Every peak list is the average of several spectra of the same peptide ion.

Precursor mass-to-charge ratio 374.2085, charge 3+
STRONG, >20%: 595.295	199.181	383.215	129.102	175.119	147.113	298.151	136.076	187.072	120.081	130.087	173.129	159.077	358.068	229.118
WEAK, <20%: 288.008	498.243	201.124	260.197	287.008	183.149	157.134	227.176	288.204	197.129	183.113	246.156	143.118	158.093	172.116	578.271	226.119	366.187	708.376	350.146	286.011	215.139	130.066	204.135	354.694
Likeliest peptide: LIDALPDHAR (near certain, 99%)
Chemical formula: C49H81N15O15
Intensity explained: 56%
Protein: RecBCD enzyme subunit RecD (recD, P04993)
Residues: 282-291
Organism: Escherichia coli
Stretches of unproven order: D3-A4
Peak identities: y1+ +R (175.119) | y2+ +A (246.156) | y3+ +H (383.215) | y4+ +D (498.243) | y5+ +P (595.295) | y5++ (298.151) | y6+ +L (708.376) | y6++ (354.694) | b2+ +LI (227.176) | y1-NH3+ (158.093) | y3-NH3+ (366.187) | y5-NH3+ (578.271) | a2+ (199.181) | int. DA-CO (159.077) | int. DA (187.072) | int. ID-CO (201.124) | int. ID (229.118) | int. PDH (350.146)

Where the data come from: Organism: Escherichia coli. Fragmentation by HCD.